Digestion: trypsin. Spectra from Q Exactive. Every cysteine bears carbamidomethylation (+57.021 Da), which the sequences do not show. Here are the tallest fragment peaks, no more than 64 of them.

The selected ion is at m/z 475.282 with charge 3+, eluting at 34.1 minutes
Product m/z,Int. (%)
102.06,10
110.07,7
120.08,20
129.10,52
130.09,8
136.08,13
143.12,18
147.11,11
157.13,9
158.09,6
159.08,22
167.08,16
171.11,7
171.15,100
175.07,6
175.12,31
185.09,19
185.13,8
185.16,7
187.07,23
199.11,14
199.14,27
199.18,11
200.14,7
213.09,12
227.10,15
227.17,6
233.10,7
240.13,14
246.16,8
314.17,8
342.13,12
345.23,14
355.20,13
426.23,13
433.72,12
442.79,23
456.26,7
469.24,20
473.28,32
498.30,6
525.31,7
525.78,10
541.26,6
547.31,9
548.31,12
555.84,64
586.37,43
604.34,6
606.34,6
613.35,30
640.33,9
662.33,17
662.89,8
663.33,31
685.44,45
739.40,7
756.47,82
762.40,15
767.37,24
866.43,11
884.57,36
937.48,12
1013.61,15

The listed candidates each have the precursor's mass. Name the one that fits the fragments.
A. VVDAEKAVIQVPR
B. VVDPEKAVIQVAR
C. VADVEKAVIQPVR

Chosen: B (VVDPEKAVIQVAR).

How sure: 99%
Identified fragments:
  175.12 y1
  246.16 y2
  345.23 y3
  473.28 y4
  586.37 y5
  685.44 y6
  756.47 y7
  884.57 y8
  442.79 y8++
  1013.61 y9
  555.84 y10++
  613.35 y11++
  662.89 y12++
  199.14 b2
  314.17 b3
  739.40 b7
  158.09 y1-NH3
  456.26 y4-NH3
  498.30 y9-H2O++
  604.34 y11-H2O++
  171.15 a2
  143.12 internal-AV-CO
  171.11 internal-AV
  185.09 internal-DP-CO
  199.11 internal-PE-CO
  200.14 internal-KA
  213.09 internal-DP
  227.10 internal-PE
  342.13 internal-DPE
  355.20 internal-PEK
  426.23 internal-PEKA
  525.31 internal-PEKAV
  102.06 imm E